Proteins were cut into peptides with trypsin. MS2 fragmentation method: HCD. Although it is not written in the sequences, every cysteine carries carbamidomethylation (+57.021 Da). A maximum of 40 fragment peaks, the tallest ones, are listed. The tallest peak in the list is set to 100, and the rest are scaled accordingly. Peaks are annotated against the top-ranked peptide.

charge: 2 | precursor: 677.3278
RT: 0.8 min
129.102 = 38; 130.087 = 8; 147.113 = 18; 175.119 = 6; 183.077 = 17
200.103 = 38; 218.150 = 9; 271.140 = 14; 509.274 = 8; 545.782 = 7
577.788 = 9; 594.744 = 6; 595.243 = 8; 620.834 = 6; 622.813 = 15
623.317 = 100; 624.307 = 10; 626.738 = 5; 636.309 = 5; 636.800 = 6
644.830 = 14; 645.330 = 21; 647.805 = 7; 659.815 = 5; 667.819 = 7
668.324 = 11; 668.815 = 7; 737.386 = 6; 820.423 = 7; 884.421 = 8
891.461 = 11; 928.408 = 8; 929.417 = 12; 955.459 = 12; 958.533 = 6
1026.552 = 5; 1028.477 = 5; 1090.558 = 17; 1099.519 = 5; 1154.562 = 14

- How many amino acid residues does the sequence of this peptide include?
  Peptide length = 12 residues.

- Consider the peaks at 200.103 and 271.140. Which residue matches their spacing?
  The observed gap, 71.037, agrees with the residue mass of alanine (A), 71.037.

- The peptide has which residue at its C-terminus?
  Residue: lysine (K).

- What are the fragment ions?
  y1 +K 147.11, y4 +SM[+15.9949]K 509.27, y5 +D 624.31, y6 +L 737.39, y7 +M[+15.9949] 884.42, y8 +A 955.46, y10 +AQ 1154.56, b2 +AQ 200.10, b3 +A 271.14, y1-H2O 129.10, y1-NH3 130.09, y7-CH4SO 820.42, y8-CH4SO 891.46, y10-CH4SO 1090.56, b2-NH3 183.08, precursor-CH4SO++ 645.33, precursor-H2O++ 668.32, precursor-NH3++ 668.82

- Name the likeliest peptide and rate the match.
  AQAQAM[+15.9949]LDSM[+15.9949]KK
Certainty: 99%

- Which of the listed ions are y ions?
  y1, y4, y5, y6, y7, y8 and y10.

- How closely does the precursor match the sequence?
  Taking 677.3287 as the calculated m/z, the error equals -1.3 ppm.